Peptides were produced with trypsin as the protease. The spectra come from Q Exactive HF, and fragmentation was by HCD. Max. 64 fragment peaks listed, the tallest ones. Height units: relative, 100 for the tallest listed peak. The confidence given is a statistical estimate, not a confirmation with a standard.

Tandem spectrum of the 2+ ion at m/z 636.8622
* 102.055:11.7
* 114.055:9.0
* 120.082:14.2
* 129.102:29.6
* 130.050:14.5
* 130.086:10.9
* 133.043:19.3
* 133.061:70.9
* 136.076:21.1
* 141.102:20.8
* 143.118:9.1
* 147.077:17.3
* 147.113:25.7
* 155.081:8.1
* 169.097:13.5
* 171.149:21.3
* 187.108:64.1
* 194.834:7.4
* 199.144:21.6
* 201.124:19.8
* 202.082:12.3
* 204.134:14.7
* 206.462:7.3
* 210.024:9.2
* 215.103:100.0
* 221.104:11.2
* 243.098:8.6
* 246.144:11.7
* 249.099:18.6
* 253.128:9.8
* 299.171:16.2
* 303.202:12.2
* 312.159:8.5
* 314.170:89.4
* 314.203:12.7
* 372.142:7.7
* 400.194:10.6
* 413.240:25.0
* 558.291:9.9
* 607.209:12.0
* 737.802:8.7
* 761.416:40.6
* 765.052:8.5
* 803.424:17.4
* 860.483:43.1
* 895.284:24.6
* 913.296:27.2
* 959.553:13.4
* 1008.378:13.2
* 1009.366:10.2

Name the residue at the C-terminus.
K = lysine.

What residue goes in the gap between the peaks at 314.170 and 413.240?
The interval measures 99.070 and matches valine (V), residue mass 99.068.

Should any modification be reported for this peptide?
No.

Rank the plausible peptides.
DVVVVGSSNIVGK
Reliability: 99%
Also possible: none in contention

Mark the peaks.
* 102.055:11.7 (?)
* 114.055:9.0 (?)
* 120.082:14.2 (?)
* 129.102:29.6 (y1-H2O)
* 130.050:14.5 (?)
* 130.086:10.9 (y1-NH3)
* 133.043:19.3 (?)
* 133.061:70.9 (?)
* 136.076:21.1 (?)
* 141.102:20.8 (?)
* 143.118:9.1 (?)
* 147.077:17.3 (?)
* 147.113:25.7 (y1)
* 155.081:8.1 (?)
* 169.097:13.5 (?)
* 171.149:21.3 (internal VV-CO)
* 187.108:64.1 (a2)
* 194.834:7.4 (?)
* 199.144:21.6 (internal VV)
* 201.124:19.8 (?)
* 202.082:12.3 (internal SN)
* 204.134:14.7 (y2)
* 206.462:7.3 (?)
* 210.024:9.2 (?)
* 215.103:100.0 (b2)
* 221.104:11.2 (?)
* 243.098:8.6 (?)
* 246.144:11.7 (?)
* 249.099:18.6 (?)
* 253.128:9.8 (?)
* 299.171:16.2 (?)
* 303.202:12.2 (y3)
* 312.159:8.5 (?)
* 314.170:89.4 (b3)
* 314.203:12.7 (?)
* 372.142:7.7 (?)
* 400.194:10.6 (?)
* 413.240:25.0 (b4)
* 558.291:9.9 (?)
* 607.209:12.0 (?)
* 737.802:8.7 (?)
* 761.416:40.6 (y8)
* 765.052:8.5 (?)
* 803.424:17.4 (?)
* 860.483:43.1 (y9)
* 895.284:24.6 (?)
* 913.296:27.2 (?)
* 959.553:13.4 (y10)
* 1008.378:13.2 (?)
* 1009.366:10.2 (?)

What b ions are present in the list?
b2, b3 and b4.

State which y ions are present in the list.
y1, y2, y3, y8, y9 and y10.